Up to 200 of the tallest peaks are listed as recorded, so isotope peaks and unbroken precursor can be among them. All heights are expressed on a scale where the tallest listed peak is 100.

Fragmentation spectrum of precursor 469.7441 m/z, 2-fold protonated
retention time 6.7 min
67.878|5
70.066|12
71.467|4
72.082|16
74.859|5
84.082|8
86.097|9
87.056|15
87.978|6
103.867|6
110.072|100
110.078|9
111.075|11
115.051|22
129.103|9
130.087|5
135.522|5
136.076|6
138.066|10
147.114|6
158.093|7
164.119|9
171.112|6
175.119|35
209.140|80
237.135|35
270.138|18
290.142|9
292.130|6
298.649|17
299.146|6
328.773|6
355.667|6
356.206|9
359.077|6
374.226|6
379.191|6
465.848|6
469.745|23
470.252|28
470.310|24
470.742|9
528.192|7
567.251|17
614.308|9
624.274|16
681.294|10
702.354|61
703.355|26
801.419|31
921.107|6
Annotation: 175.119 is y1 +R, 702.354 is y6, 801.419 is y7 +V, 237.135 is b2 +HV, 158.093 is y1-NH3, 209.140 is a2, 469.745 is precursor++, 171.112 is internal-AV, 72.082 is imm V, 87.056 is imm N, 110.072 is imm H, 111.075 is imm H isotope, 703.355 is y6 isotope
Top hit: HVNAVNER (90%)
Modified residues: none; Matched intensity: 55%; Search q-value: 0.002; Precursor neutral mass: 937.474 Da; Residues the ladder does not order: N3-E7

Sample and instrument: Proteins were proteolysed with trypsin. Fragmentation | HCD.